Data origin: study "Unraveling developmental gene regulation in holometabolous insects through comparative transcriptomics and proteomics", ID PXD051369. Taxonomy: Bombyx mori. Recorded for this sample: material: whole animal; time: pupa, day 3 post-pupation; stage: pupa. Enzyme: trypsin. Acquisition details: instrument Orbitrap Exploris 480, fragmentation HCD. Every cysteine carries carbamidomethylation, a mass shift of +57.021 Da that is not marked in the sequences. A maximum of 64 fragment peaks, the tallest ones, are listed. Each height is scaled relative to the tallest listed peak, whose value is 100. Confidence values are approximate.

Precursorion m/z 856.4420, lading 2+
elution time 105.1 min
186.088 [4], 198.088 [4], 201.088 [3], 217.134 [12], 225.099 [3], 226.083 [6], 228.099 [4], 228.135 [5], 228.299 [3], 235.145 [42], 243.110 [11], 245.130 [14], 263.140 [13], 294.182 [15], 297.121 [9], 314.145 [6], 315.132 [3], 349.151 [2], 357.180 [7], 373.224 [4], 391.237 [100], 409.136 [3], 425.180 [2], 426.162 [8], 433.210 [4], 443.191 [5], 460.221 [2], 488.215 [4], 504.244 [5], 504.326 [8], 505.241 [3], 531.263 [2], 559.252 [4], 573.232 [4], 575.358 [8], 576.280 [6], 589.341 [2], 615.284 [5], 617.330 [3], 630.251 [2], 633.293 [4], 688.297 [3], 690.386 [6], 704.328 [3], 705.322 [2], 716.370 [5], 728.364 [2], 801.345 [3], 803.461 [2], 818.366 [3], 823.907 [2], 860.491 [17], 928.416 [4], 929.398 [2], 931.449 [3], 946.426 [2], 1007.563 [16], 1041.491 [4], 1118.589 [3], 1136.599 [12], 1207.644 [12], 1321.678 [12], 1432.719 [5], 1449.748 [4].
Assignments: 186.088 is internal NA; 201.088 is internal AE; 228.135 is internal VQ; 235.145 is a2; 243.110 is internal QN; 245.130 is b2-H2O; 263.140 is b2; 294.182 is y2; 297.121 is internal NAE-H2O; 314.145 is internal QNA; 315.132 is internal NAE; 357.180 is internal GLDA; 373.224 is y3-H2O; 391.237 is y3; 433.210 is internal FGLD; 443.191 is internal QNAE; 488.215 is b4-NH3; 504.326 is y4; 505.241 is b4; 559.252 is b5-NH3; 575.358 is y5; 576.280 is b5; 688.297 is b6-NH3; 690.386 is y6; 705.322 is b6; 716.370 is y13-H2O 2+; 803.461 is y7; 860.491 is y8; 1007.563 is y9; 1118.589 is y10-H2O; 1136.599 is y10; 1207.644 is y11; 1321.678 is y12; 1432.719 is y13-NH3; 1449.748 is y13
Best candidate: YVQNAEFGLDAIPFK
Match confidence: 99%
Runners-up: none found
Modified residues: none; Elemental formula: C81H118N18O23; Backbone bonds with an ion: 12 of 14; Protein match: Arylphorin subunit alpha (A0A8R2C8Y4); Residues: 564-578